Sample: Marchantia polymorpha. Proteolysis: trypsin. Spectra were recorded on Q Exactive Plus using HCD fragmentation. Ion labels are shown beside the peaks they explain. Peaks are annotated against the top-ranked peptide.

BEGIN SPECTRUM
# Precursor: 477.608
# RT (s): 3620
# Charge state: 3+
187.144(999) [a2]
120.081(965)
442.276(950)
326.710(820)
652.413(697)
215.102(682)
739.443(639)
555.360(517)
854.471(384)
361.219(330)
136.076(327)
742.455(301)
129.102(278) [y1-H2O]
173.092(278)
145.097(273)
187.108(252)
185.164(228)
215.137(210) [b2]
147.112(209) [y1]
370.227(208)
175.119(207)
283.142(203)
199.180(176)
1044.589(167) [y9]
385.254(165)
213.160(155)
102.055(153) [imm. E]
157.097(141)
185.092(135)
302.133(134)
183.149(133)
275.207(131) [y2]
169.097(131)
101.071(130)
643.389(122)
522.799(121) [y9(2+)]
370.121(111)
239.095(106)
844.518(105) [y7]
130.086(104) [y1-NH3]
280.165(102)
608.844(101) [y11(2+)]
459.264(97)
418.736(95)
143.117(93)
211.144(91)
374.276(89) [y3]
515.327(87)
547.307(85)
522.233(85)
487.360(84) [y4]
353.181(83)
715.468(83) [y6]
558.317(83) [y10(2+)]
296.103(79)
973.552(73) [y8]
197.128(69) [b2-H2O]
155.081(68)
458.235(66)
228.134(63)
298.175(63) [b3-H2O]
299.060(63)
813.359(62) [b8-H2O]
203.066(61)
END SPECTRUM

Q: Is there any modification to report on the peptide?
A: No modification to report.

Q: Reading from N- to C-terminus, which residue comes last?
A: K, that is, lysine.

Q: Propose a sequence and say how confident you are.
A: TLTAAEEDILVKK
Est. probability: 99%

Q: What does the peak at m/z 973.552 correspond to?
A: m/z 973.552 represents y8, namely the last 8 residues (EEDILVKK), charge 1+.

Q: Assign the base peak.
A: The peak at m/z 187.144 is a2: the first 2 residues (TL), charge 1+, minus CO.